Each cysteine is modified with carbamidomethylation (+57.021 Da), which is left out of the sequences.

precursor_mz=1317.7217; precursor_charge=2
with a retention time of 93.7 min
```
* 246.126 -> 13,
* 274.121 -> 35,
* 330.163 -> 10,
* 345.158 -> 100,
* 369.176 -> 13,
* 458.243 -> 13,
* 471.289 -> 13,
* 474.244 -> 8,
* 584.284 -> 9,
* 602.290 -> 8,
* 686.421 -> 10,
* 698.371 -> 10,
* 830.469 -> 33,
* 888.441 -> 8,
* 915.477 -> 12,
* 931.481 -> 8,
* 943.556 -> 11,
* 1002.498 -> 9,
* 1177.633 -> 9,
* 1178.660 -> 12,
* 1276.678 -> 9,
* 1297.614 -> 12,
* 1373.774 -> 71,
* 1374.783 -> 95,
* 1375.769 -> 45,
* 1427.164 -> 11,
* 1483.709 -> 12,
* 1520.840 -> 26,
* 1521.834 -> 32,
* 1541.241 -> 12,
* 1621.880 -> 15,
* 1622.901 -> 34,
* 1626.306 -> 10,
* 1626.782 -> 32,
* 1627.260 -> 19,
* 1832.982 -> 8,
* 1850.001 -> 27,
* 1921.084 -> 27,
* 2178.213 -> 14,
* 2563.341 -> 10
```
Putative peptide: CLAIGSLANLTFPVSFLGSNLNVVK (confidence 0.90)
Theoretical neutral mass: 2633.4251 Da
Bond coverage: 10 of 24
Protein match: NADH dehydrogenase subunit 11 (nad11-b, F1DGQ3)
Ion assignments:
mz,ion
345.158,b(3)+
1374.783,y(13)+ iso1
1373.774,y(13)+
274.121,b(2)+
830.469,y(8)+
1521.834,y(14)+ iso1
1520.840,y(14)+
1621.880,y(15)+
246.126,a(2)+
458.243,b(4)+
943.556,y(9)+
686.421,y(6)+
584.284,b(6)-H2O+
602.290,b(6)+

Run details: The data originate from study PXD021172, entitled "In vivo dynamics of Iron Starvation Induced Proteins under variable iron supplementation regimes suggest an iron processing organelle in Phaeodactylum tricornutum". The sample comes from Phaeodactylum tricornutum. Experimental condition: material: cells. The proteins underwent trypsin digestion. Instrument = Q Exactive Plus.